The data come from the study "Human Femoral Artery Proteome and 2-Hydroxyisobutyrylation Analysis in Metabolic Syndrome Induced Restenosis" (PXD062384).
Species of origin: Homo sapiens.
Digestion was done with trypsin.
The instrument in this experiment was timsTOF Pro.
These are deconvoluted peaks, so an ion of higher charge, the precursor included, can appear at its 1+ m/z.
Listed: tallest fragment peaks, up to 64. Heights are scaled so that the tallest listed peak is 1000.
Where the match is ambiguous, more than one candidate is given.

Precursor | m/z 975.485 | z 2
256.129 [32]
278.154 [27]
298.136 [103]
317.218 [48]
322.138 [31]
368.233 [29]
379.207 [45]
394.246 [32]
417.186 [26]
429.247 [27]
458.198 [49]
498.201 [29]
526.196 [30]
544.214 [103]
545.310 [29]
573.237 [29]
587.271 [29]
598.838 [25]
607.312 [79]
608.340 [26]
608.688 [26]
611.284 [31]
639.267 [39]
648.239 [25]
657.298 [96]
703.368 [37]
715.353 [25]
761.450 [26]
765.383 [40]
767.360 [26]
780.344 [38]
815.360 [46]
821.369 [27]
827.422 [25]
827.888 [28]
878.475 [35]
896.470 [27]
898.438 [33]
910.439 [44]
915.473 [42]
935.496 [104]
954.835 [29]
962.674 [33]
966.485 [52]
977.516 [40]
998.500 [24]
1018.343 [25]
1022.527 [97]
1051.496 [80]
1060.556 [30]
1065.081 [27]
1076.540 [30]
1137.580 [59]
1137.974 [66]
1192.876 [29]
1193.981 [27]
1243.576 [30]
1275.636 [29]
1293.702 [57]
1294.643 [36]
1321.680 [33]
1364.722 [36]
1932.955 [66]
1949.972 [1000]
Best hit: PEAMDLGTLSGIGTLDGFR, 99%
Formula: C84H136N22O29S; Calculated mass: 1948.9564 Da; Matched intensity: 54%; Bond coverage: 10 of 18; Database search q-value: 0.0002; Species: Homo sapiens; Residues whose order the peaks leave open: P1-A3, M4-D5, G7-T8, G13-T14, L15-D16, G17-R19
Ion assignments: y3+ (379.21), y5+ (607.31), y7+ (765.38), y8+ (878.48), y9+ (935.50), y10+ (1022.53), y13+ (1293.70), b3+ (298.14), b5+ (544.21), b6+ (657.30), b8+ (815.36), b5-H2O+ (526.20), b9-H2O+ (910.44), p-H2O++ (966.49), p+ (1949.97)